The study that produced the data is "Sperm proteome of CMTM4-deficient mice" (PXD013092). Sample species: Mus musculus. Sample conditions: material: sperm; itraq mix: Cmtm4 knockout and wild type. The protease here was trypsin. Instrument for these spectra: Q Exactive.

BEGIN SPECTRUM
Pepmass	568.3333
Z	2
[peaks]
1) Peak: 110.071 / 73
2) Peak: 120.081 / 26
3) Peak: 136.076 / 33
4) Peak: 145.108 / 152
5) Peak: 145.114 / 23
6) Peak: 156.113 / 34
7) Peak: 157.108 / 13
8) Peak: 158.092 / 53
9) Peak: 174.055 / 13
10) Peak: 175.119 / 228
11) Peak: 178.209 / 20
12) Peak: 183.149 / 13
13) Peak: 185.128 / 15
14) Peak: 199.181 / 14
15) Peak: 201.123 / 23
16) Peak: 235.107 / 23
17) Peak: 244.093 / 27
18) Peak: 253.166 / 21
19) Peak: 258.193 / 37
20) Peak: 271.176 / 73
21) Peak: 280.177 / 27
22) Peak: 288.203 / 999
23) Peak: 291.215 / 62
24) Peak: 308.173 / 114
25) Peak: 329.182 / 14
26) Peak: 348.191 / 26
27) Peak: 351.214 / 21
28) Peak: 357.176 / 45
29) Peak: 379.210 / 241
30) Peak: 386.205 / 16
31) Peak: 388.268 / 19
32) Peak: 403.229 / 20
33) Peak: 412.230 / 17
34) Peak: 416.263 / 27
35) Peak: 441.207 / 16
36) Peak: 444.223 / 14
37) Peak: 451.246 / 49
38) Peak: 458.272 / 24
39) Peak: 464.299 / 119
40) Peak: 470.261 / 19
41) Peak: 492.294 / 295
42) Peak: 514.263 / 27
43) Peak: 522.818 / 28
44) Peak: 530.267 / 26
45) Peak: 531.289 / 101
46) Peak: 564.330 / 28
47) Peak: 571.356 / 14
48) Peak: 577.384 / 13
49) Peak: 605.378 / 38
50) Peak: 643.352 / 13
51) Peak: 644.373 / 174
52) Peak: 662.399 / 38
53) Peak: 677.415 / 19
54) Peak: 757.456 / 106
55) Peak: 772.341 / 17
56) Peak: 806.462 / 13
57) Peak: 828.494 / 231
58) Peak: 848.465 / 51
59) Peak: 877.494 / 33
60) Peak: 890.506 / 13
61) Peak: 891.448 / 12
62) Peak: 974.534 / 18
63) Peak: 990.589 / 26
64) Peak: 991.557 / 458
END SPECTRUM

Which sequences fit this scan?
(+144.10)-YAIIGADLR [confident]

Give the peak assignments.
immonium Y	136.076
cleaved tag	145.108
y(1)-H2O	157.108
y(1)-NH3	158.092
y(1)	175.119
int. AI	185.128
int. GAD	244.093
y(2)-NH3	271.176
a(1)	280.177
y(2)	288.203
b(1)	308.173
a(2)	351.214
int. IGAD	357.176
b(2)	379.210
y(3)-NH3	386.205
y(3)	403.229
a(3)	464.299
b(3)	492.294
y(5)-NH3	514.263
y(5)	531.289
a(4)	577.384
b(4)	605.378
y(6)	644.373
b(5)	662.399
y(7)	757.456
y(8)	828.494
b(7)	848.465

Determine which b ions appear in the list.
b1, b2, b3, b4, b5 and b7.